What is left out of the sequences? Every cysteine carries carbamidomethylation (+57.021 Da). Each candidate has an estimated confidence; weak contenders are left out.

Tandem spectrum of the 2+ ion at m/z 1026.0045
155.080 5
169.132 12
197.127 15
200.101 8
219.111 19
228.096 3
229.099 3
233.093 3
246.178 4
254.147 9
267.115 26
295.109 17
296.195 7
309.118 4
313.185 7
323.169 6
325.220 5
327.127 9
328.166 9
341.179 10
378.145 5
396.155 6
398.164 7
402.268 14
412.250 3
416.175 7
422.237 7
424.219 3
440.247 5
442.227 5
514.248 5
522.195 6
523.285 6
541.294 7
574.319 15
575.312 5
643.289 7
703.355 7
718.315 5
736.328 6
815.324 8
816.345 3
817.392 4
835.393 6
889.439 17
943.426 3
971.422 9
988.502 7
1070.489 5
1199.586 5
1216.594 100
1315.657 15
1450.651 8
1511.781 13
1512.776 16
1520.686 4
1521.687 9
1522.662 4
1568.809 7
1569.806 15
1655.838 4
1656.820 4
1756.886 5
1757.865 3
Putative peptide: YMTSGPVVPMVWEGDGVVK
ID confidence: firm
Next best: n/a
Modified residues: none | Theoretical neutral mass: 2049.9904 Da | Precursor mass error: +2.0 ppm | Share of listed intensity explained: 66% | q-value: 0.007 | Termini: one end was not made by the enzyme | Order not fixed by the main ion series: Y1-M2, P6-V7, P9-M10, G14-D15, G16-V17, V18-K19
Assigned peaks: 1216.594 = y11; 267.115 = a2; 295.109 = b2; 889.439 = y8; 1512.776 = y14+i; 197.127 = int(PV); 574.319 = y6; 1315.657 = y12; 402.268 = y4; 1511.781 = y14; 169.132 = int(PV-28); 341.179 = int(SGPV); 328.166 = int(VPM); 254.147 = int(GPV); 1568.809 = y15; 643.289 = int(PMVWE); 703.355 = y7; 296.195 = int(PVV); 988.502 = y9; 736.328 = b7; 835.393 = b8; 522.195 = b5-18; 396.155 = b3; 1756.886 = y17; 378.145 = b3-18; 155.080 = int(GP); 718.315 = b7-18; 514.248 = int(PMVW); 1655.838 = y16; 817.392 = b8-18; 246.178 = y2; 229.099 = int(PM); 233.093 = int(MT)

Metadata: Digestion: trypsin. The mass spectrometer used for acquisition was Q Exactive.